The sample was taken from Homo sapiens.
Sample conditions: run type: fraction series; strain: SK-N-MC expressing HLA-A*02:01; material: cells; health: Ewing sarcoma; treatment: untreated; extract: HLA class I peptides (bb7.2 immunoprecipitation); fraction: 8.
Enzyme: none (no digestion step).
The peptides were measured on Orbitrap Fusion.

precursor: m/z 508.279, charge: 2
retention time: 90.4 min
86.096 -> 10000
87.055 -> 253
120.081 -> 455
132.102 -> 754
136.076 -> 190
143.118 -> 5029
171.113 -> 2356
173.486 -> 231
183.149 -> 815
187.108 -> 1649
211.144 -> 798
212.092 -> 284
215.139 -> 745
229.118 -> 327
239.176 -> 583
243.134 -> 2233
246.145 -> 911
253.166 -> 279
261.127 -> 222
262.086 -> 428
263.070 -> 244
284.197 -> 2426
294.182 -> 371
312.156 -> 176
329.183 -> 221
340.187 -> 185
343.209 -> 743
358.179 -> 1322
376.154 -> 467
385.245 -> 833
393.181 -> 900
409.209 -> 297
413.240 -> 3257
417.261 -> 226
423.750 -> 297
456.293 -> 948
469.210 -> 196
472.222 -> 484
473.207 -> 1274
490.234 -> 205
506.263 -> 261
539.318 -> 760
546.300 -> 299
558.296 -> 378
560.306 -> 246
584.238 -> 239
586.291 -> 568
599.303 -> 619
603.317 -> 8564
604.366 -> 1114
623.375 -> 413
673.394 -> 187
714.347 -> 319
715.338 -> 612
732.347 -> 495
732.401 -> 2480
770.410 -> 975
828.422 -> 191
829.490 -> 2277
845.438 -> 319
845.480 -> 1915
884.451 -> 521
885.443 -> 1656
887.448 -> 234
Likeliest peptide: GIIEPLM(ox)NL (confident, 99%)
Calculated monoisotopic mass: 1014.5420 Da; Share of listed intensity explained: 70%; Bond coverage: 7 of 8; From protein: Importin subunit alpha-1 (KPNA2, P52292); Residues: 420-428; Species: Homo sapiens
Labelled peaks: [(86.096, "Imm-L/I"), (603.317, "y5+"), (143.118, "a2+"), (413.240, "b4+"), (284.197, "b3+"), (171.113, "b2+"), (243.134, "int(IE)"), (358.179, "int(PLM(ox))"), (770.410, "b7+"), (246.145, "y2+"), (393.181, "y3+"), (385.245, "a4+"), (183.149, "int(PL-CO)"), (211.144, "int(PL)"), (539.318, "y5-CH4SO+"), (132.102, "y1+"), (215.139, "int(IE-CO)"), (715.338, "y6-NH3+"), (586.291, "y5-NH3+"), (884.451, "b8+"), (472.222, "int(PLM(ox)N)"), (376.154, "y3-NH3+"), (262.086, "int(M(ox)N)"), (623.375, "b6+"), (229.118, "y2-NH3+"), (714.347, "y6-H2O+"), (845.438, "y7+"), (506.263, "y4+"), (87.055, "Imm-N"), (261.127, "int(LM(ox))"), (329.183, "y3-CH4SO+"), (828.422, "y7-NH3+"), (340.187, "int(IEP)")]